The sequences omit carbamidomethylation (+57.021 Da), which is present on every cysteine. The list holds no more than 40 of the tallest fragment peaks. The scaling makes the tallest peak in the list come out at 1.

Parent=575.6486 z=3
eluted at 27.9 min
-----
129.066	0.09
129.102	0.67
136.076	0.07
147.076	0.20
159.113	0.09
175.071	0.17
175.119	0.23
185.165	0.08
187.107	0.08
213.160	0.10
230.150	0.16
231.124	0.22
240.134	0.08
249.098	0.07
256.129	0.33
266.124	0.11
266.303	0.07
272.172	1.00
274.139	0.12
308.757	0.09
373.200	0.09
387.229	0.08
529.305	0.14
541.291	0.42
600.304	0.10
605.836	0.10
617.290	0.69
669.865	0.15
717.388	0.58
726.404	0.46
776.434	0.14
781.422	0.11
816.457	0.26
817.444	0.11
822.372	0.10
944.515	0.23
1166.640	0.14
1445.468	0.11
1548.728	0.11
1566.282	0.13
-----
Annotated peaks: y1 +R at 175.119 | y2 +P at 272.172 | y4 +KE at 529.305 | y6 +ST at 717.388 | y7 +V at 816.457 | y8 +Q at 944.515 | y9 2+ +H at 541.291 | y11 2+ +EK at 669.865 | y12 2+ +L at 726.404 | b2 +SS at 175.071 | b3 +V at 274.139 | b4 +L at 387.229 | b7 +EKH at 781.422 | b3-H2O at 256.129 | a2 at 147.076 | SV-CO internal at 159.113 | VL-CO internal at 185.165 | SV internal at 187.107 | VL internal at 213.160 | TK internal at 230.150 | HQ internal at 266.124
Peptide candidates:
- SSVLEKHQVSTKEPR, 99%
Formula: C73H125N23O25; Calculated mass: 1723.9217 Da; Share of listed intensity explained: 62%; Cleavages seen: 10 of 14; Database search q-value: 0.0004; Protein match: Protein HP-20 homolog (Q2KIT0); Position in protein: 136-150; Protein's organism: Bos taurus

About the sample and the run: Taxonomy: Bos taurus. Sample conditions: material: commercial serum albumin preparation; commercial source: Amersham/GE Healthcare; extract: reduced, carbamidomethylated, trypsin digest. Digestion of the proteins employed trypsin. These are HCD spectra acquired on Q Exactive.